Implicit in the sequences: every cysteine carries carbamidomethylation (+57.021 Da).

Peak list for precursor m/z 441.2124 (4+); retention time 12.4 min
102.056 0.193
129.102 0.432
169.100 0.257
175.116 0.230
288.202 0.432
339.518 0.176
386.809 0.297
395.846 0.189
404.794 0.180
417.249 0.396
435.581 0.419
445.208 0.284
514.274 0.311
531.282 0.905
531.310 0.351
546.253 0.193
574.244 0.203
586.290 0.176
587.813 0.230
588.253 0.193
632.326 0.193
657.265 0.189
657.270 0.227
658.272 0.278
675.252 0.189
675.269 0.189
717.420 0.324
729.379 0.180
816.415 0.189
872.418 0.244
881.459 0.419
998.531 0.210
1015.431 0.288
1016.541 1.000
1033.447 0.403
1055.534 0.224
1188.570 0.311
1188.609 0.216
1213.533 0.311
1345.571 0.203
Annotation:
y1 175.116
y2 288.202
y3 417.249
y4 531.282
y5 632.326
y6 729.379
y7 816.415
y10 1188.570
b4 445.208
b5 574.244
b9 1033.447
b12 1345.571
y9-H2O 1055.534
y10-NH3 2+ 586.290
b9-H2O 1015.431
b11-H2O 1213.533
Imm-E 102.056
Candidates, best first: {"NKDSEDEKSPTNELR": 0.90}
Molecular formula: C70H116N22O31
Error: +1.6 ppm
Share of listed intensity explained: 43%
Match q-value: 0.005
Observed mass: 1760.820 Da

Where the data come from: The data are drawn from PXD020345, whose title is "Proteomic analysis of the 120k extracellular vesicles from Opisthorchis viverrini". This one is from Opisthorchis viverrini. Sample conditions: material: 120k extracellular vesicles from adult worm excretory/secretory products; medium: RPMI 1640 with 1% glucose; fraction: gel slice 4. Cleavage enzyme: trypsin. Acquisition was done on TripleTOF 6600.